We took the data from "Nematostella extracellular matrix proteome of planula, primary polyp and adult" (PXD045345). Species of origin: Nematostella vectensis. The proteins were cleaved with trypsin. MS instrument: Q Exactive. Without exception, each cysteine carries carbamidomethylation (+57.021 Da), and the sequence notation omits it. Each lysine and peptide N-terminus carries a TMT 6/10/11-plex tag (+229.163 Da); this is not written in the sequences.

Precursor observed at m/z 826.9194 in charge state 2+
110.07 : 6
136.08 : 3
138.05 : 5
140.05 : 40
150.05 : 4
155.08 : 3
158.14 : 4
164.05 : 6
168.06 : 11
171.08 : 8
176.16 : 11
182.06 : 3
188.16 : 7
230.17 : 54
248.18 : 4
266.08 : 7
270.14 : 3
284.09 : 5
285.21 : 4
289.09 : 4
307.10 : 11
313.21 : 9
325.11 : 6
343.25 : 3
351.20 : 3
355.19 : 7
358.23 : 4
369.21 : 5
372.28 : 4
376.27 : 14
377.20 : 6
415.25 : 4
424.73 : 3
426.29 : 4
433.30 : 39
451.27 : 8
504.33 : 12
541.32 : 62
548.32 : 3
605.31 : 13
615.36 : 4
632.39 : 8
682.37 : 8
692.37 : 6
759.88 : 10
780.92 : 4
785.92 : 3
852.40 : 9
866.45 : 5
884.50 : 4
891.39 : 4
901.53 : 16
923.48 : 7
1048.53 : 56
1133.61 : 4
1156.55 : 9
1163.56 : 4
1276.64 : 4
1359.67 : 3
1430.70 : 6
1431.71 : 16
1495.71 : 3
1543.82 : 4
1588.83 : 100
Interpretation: M[Oxidation]LDPVCGSDGK - confident, 99%
Modified residues: oxidation on M1; Chemical formula: C63[13C]8H119N15[15N]2O23S2; Calculated mass: 1651.8315 Da; Precursor mass error: -4.4 ppm; Intensity explained: 40%; Backbone bonds with an ion: 8 of 10; From protein: Kazal-like domain-containing protein (NEMVEDRAFT_v1g107329, A7S7C5); Termini: one end was not made by the enzyme
Identified fragments:
b3-CH4SO	541.32
y8	1048.53
whole tag	230.17
y2	433.30
y1	376.27
b3	605.31
b9-CH4SO	1156.55
y6	852.40
b1	377.20
y5	692.37
y9	1163.56
y10	1276.64
b2-CH4SO	426.29
y3	548.32